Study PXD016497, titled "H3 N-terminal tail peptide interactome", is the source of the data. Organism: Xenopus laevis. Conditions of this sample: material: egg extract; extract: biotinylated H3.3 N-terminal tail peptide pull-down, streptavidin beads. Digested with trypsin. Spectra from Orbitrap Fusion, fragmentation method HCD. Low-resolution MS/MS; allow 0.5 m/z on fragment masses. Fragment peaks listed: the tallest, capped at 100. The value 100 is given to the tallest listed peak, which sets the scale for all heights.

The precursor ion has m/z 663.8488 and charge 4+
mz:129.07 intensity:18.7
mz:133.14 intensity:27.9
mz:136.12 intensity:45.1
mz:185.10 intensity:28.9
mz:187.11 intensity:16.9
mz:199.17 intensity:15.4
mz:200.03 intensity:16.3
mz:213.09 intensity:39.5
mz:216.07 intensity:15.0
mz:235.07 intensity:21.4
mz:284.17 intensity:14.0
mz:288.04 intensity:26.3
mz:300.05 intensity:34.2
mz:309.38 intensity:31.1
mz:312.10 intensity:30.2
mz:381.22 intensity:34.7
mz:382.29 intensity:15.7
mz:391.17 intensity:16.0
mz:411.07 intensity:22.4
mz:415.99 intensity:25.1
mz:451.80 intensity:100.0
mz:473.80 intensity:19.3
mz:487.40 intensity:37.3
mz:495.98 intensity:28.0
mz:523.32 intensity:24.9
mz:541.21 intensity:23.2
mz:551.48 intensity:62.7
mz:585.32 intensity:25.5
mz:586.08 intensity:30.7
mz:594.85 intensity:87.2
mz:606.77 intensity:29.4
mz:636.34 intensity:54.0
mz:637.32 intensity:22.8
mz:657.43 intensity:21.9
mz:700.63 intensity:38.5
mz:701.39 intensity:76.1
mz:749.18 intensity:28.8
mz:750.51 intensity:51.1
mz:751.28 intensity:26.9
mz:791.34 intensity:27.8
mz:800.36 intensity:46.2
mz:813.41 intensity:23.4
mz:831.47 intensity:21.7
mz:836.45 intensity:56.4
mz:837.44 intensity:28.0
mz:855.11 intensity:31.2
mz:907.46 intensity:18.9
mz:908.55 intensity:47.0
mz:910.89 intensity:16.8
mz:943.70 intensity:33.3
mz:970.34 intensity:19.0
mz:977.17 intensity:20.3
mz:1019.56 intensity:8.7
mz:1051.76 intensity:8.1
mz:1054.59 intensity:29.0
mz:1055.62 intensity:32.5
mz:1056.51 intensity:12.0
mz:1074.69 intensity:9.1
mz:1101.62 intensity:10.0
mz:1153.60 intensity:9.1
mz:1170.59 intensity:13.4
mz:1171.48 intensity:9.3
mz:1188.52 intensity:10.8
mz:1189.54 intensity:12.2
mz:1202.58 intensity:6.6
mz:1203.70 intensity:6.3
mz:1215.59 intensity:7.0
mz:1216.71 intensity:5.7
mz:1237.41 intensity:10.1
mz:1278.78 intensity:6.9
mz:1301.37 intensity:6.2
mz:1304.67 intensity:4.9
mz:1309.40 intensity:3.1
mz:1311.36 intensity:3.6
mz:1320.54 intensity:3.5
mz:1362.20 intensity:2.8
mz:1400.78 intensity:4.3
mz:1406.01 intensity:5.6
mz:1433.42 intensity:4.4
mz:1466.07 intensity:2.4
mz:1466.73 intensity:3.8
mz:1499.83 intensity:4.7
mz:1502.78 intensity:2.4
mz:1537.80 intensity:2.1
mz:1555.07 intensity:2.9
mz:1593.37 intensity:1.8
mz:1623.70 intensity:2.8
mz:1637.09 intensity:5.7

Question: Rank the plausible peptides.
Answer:
1. HGIHTAVDAAQSPDVVFASILAAFSK - 99%

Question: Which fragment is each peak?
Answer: y3 at 381.22 | y5 at 523.32 | y6 at 636.34 | y8 at 836.45 | y9 at 907.46 | y10 at 1054.59 | y11 at 1153.60 | b6++ at 309.38 | b9++ at 451.80 | b10++ at 487.40 | b11++ at 551.48 | b12 at 1188.52 | b12++ at 594.85 | b14 at 1400.78 | b14++ at 700.63 | b15 at 1499.83 | b15++ at 750.51 | b16++ at 800.36 | y1-H2O at 129.07 | y2-H2O at 216.07 | b8-H2O at 813.41 | b12-H2O at 1170.59 | b16-NH3++ or b16-H2O++ at 791.34 | b8 or y16-H2O++ at 831.47 | y6 M+1 at 637.32 | y8 M+1 at 837.44

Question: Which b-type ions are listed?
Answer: b6, b9, b10, b11, b12, b14, b15 and b16.